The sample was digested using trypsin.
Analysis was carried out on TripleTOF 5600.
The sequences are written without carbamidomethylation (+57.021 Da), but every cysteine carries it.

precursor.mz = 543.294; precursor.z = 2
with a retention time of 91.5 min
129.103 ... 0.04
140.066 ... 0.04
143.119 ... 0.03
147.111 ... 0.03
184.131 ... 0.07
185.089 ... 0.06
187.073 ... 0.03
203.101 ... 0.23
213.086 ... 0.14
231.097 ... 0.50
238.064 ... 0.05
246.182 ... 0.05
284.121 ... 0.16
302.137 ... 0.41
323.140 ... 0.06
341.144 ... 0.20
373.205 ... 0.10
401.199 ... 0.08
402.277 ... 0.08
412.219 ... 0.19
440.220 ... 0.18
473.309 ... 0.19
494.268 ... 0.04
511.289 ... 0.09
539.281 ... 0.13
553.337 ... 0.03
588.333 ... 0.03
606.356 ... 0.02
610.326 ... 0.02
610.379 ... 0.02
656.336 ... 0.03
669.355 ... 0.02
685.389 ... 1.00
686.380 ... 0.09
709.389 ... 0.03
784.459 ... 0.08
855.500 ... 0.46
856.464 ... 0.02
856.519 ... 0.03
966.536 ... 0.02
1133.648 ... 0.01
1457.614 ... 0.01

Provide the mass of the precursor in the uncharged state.
A neutral mass of 1084.573 Da follows from (m/z − 1.00728) × 2.

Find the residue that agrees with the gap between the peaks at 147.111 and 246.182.
The spacing of 99.071 matches valine (V), whose residue mass is 99.068.

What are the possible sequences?
TEAVPDAGVVK
Probability: 0.99
Alternatives: none

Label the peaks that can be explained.
y1-H2O+ at 129.103 | y1+ at 147.111 | DA internal at 187.073 | a2+ at 203.101 | b2-H2O+ at 213.086 | b2+ at 231.097 | y2+ at 246.182 | b3-H2O+ at 284.121 | b3+ at 302.137 | PDAG internal at 341.144 | b4+ at 401.199 | y4+ at 402.277 | y5+ at 473.309 | PDAGVV internal at 539.281 | y6+ at 588.333 | y7+ at 685.389 | y8+ at 784.459 | y9+ at 855.500 | y10-H2O+ at 966.536

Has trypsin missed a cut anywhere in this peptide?
No missed cleavages.

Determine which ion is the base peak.
Peak m/z 685.389 -> y7+: the last 7 residues (PDAGVVK), charge 1+.

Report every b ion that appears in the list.
b2, b3 and b4.